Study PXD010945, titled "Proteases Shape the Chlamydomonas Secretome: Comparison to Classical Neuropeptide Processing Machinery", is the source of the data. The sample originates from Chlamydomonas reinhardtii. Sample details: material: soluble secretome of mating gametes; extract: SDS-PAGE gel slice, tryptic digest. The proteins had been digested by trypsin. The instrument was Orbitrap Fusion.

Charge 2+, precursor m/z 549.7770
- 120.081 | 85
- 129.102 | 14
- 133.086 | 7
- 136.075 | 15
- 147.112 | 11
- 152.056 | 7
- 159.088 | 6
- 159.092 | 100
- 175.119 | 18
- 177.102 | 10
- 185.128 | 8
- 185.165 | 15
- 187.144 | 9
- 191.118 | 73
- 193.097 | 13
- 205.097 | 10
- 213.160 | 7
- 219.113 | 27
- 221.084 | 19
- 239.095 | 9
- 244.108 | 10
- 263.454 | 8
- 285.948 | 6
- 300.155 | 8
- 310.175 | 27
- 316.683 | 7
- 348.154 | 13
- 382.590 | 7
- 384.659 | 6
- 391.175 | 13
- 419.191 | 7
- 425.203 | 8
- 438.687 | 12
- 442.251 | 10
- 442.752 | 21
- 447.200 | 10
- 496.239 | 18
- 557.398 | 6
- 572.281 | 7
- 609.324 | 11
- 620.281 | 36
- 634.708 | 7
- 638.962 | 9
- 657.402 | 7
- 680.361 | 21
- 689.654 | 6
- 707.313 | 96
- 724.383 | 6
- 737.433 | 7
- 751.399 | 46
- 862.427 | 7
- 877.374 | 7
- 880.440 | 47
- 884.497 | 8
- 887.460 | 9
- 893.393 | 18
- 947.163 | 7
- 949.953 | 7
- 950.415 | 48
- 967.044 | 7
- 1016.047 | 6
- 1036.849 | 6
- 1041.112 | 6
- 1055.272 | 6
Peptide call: AFEAALADYK 99%
Modifications: none
Monoisotopic mass: 1097.5393 Da
Bond coverage: 8 of 9
Source protein: VHS domain-containing protein (CHLRE_06g302600v5, A0A2K3DR27)
Order not fixed by the main ion series: A1-F2
Peak annotations:
147.11 → y1
310.18 → y2
425.20 → y3
496.24 → y4
609.32 → y5
680.36 → y6
751.40 → y7
880.44 → y8
219.11 → b2
348.15 → b3
419.19 → b4
129.10 → y1-H2O
862.43 → y8-H2O
191.12 → a2
300.16 → internal-LAD
120.08 → imm F
136.08 → imm Y
Likely co-fragmented peptide: FGWSANMER, 2+, precursor 549.25. Ions: y1 175.12, b2 205.10, b3 391.18, y5 620.28, y6 707.31, y7 893.39, y8 950.42